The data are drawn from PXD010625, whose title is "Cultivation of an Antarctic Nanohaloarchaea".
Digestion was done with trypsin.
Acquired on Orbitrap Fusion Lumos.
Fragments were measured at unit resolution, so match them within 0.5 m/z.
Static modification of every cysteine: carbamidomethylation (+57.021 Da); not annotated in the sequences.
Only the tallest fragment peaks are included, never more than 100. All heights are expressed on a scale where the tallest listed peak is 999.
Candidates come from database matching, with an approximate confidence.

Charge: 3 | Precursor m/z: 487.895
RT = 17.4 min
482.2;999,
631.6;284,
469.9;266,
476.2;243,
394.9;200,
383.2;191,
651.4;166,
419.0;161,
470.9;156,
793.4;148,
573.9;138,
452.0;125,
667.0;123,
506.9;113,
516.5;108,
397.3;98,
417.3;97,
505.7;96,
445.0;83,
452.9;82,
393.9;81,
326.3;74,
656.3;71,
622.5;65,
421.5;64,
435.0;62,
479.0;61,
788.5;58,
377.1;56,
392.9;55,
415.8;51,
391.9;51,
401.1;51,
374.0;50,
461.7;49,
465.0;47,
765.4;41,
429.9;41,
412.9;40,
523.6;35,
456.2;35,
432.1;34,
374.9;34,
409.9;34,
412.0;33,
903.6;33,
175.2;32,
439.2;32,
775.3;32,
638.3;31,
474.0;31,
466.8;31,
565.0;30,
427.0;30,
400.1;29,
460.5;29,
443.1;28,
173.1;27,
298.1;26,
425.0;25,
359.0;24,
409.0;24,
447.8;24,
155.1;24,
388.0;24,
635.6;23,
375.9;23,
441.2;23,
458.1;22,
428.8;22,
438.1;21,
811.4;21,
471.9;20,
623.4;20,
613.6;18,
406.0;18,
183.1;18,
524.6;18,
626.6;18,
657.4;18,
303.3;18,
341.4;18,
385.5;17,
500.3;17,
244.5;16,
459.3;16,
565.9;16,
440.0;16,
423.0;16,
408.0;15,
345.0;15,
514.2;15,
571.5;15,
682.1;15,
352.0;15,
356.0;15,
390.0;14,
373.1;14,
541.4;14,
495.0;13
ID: EADDKDHYANKR 0.99
Elemental formula: C60H92N20O23
Order taken from the database: Y8-A9, N10-K11
Fragment matches: 173.1 is a2; 175.2 is y1; 383.2 is y9^3; 394.9 is y6^2; 397.3 is b7-H2O^2; 417.3 is y3; 445.0 is y11^3; 482.2 is p-H2O^3; 516.5 is y8^2; 573.9 is y9^2; 631.6 is y10^2; 651.4 is y5; 667.0 is y11^2; 788.5 is y6; 793.4 is b7-H2O; 811.4 is b7; 903.6 is y7